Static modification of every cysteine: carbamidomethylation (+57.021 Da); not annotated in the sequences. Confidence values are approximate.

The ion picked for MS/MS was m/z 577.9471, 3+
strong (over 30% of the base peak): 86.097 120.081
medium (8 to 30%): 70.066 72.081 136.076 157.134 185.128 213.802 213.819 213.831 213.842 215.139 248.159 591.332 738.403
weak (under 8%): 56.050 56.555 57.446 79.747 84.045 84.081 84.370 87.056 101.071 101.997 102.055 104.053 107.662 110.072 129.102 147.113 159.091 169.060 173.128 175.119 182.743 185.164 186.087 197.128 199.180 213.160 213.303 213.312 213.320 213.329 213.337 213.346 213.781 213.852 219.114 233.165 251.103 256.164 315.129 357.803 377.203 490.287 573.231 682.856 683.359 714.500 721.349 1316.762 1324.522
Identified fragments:
84.05,imm. E-H2O
84.08,imm. K-NH3
86.10,imm. L/I
87.06,imm. N
101.07,imm. Q
102.06,a1
120.08,imm. F
129.10,y1-H2O
147.11,y1
169.06,b2-H2O
186.09,internal AN
197.13,internal TL-H2O
215.14,internal TL
219.11,internal FA
248.16,y2
315.13,internal GEQ
377.20,y3
490.29,y4
573.23,b5-H2O
591.33,y5
738.40,y6
Proposed peptide: EGEQFANAFFTLETK
ID confidence: 90%
Precursor mass error: +2.5 ppm
Source protein: homocitrate synthase (CNAG_00992, J9VTV3)
Protein positions: 78-92
Species: Cryptococcus neoformans
Observed mass: 1730.819 Da
Residues whose order the peaks leave open: E1-F9

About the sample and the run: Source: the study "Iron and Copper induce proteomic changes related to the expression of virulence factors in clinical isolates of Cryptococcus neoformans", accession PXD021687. The specimen is from Cryptococcus neoformans VNI. Sample conditions: strain: clinical isolate 2807 (VNI); material: cytoplasmic protein extract of yeast cells; medium: minimal medium. Digest: trypsin. For these measurements the instrument was Q Exactive HF.